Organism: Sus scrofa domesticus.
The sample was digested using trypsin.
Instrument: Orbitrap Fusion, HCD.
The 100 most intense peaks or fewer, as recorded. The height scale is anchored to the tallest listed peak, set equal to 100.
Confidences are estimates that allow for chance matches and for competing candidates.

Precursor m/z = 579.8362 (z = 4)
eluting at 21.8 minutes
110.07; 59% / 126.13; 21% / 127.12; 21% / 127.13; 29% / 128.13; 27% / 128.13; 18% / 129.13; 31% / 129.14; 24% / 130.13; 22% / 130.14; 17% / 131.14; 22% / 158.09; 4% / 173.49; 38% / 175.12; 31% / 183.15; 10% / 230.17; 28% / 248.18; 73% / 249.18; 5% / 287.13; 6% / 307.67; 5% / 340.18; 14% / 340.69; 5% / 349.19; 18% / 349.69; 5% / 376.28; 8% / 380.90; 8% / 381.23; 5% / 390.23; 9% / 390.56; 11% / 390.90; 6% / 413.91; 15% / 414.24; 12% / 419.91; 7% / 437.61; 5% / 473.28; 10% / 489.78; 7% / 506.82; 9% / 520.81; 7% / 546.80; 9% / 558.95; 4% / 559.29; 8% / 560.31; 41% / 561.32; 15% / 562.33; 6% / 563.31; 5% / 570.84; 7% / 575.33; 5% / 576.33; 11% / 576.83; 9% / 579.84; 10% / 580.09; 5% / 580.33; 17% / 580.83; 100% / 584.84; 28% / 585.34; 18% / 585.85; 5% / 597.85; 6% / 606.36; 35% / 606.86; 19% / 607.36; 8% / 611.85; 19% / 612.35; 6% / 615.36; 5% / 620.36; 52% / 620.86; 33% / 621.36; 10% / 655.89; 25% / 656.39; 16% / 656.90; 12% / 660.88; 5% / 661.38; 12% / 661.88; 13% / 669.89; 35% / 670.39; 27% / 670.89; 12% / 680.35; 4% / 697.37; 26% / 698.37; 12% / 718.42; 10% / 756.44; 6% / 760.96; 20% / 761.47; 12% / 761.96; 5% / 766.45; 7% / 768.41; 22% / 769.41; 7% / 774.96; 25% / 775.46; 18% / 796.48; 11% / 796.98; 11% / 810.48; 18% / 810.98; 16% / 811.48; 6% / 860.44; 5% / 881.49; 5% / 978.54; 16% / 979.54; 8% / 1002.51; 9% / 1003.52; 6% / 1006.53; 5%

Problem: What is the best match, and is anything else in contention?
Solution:
  [TMT6plex]-RRQEQIQAVPLAHSQAVR 99%

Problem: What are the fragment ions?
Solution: y1 +R 175.12; y4 +QAV 473.28; y5 +S 560.31; y6 +H 697.37; y6²⁺ 349.19; y7 +A 768.41; y8 +L 881.49; y9 +P 978.54; y9²⁺ 489.78; b6²⁺ 520.81; b7²⁺ +Q 584.84; b7³⁺ 390.23; b8²⁺ +A 620.36; b8³⁺ 413.91; b9²⁺ +V 669.89; b10²⁺ +P 718.42; b11²⁺ +L 774.96; b12²⁺ +A 810.48; b14³⁺ +HS 615.36; y1-NH3 158.09; y6-H2O²⁺ 340.18; b7-NH3²⁺ 576.33; b8-NH3²⁺ 611.85; b9-NH3²⁺ 661.38; b11-NH3²⁺ 766.45; p-H2O⁴⁺ 575.33; internal SQA 287.13; immonium H 110.07; tag ion 230.17; tag reporter 126.13; tag reporter 127.12; tag reporter 127.13; tag reporter 128.13; tag reporter 128.13; tag reporter 129.13; tag reporter 129.14; tag reporter 130.13; tag reporter 130.14; tag reporter 131.14; y6-H2O²⁺+i 340.69; y6²⁺+i 349.69; b7³⁺+i 390.56; b7³⁺+2i 390.90; b8³⁺+i 414.24; y5+i 561.32; y5+2i 562.33; b7-NH3²⁺+i 576.83; b7²⁺+i 585.34; b7²⁺+2i 585.85; b8-NH3²⁺+i 612.35; b8²⁺+i 620.86; b8²⁺+2i 621.36; b9-NH3²⁺+i 661.88; b9²⁺+i 670.39; b9²⁺+2i 670.89; y6+i 698.37; y7+i 769.41; b11²⁺+i 775.46; b12²⁺+i 810.98; b12²⁺+2i 811.48; y9+i 979.54

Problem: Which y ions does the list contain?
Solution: y1, y4, y5, y6, y7, y8 and y9.

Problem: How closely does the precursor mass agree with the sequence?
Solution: The error is +0.8 ppm, given a calculated m/z of 579.8357.